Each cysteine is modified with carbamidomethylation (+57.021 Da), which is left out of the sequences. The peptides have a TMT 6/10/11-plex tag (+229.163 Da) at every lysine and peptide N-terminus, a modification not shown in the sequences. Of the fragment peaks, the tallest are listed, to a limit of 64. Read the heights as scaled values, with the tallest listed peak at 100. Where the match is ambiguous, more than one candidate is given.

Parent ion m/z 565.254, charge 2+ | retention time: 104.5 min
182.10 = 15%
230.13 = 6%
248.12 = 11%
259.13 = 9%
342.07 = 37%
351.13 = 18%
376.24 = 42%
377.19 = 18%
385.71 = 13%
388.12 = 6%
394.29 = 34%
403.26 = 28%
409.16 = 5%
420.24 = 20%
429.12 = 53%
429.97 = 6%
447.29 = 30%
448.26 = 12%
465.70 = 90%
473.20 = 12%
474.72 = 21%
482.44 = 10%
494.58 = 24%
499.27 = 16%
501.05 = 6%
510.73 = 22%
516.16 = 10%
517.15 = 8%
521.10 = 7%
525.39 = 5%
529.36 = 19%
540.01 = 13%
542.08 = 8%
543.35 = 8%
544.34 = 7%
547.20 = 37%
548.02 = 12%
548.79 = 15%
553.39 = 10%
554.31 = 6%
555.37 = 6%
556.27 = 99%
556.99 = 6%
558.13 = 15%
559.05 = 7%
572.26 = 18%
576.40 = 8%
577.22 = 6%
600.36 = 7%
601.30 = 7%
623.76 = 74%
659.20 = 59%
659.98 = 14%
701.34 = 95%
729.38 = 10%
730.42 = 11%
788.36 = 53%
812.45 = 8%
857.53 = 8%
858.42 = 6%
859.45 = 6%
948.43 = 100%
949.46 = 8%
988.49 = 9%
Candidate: QDVESCY
Confidence in the match: 95%
Molecular formula: C44[13C]4H73N10[15N]O18S | Organism: Rattus norvegicus | Specificity: one end was not made by the enzyme
Assigned peaks: 948.43 [b6], 556.27 [precursor-H2O++], 701.34 [b4], 788.36 [b5], 429.12 [y3], 342.07 [y2], 572.26 [b3], 558.13 [y4], 182.10 [y1], 473.20 [b2], 949.46 [b6 13C], 559.05 [y4 13C], 429.97 [y3 13C]

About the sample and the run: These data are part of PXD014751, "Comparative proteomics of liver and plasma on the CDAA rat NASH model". The sample is from Rattus norvegicus. Sample conditions: strain: Han Wistar (RjHan:WI); time: 12 weeks on diet; diet: CDAA and CSAA animals mixed in one TMT plex. The protease here was trypsin. Fragmentation: CID; instrument: Orbitrap Fusion Lumos. Fragment masses are of low resolution, good to about 0.5 m/z.